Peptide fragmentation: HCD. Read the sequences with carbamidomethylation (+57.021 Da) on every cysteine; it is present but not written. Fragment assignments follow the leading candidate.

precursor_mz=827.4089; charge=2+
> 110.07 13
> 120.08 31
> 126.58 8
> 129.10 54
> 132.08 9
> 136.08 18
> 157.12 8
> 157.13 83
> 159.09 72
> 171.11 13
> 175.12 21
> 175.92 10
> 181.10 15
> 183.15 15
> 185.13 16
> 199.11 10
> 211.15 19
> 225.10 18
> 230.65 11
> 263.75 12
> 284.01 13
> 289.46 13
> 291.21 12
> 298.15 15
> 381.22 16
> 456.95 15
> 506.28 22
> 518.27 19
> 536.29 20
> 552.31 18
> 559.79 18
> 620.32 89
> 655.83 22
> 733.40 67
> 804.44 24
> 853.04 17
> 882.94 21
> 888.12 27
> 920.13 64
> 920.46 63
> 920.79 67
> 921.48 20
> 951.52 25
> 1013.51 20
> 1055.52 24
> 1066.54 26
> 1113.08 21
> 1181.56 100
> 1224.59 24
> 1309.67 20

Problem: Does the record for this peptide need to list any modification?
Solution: The answer is no.

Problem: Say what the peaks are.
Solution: imm. F = 120.08; imm. W = 159.09; y1+ = 175.12; y4+ = 506.28; y5+ = 620.32; y6+ = 733.40; y7+ = 804.44; y8+ = 951.52; y9+ = 1066.54; y10+ = 1181.56; y11+ = 1309.67

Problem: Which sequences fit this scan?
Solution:
1) SAWKDDFALNSMLR - very high

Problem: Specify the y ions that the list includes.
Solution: y1, y4, y5, y6, y7, y8, y9, y10 and y11.

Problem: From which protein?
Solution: Probable splicing factor YJU2B (YJU2B, P13994), residues 174 to 187.

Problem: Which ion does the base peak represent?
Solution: The peak at m/z 1181.56 is assigned to y10+, which represents the last 10 residues (DDFALNSMLR), charge 1+.